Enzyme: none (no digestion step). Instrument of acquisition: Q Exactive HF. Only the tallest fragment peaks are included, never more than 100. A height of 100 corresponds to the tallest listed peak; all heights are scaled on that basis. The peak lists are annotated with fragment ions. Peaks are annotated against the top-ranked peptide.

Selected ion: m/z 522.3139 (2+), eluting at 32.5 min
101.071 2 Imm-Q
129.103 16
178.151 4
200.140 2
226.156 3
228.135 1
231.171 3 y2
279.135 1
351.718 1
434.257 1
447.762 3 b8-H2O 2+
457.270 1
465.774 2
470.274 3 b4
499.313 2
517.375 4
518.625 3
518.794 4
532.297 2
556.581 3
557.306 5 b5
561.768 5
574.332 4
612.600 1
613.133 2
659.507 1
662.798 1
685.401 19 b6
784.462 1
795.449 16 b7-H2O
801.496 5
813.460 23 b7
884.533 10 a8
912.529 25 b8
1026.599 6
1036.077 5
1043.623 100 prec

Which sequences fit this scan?
RELASKQVI (confidence 95%)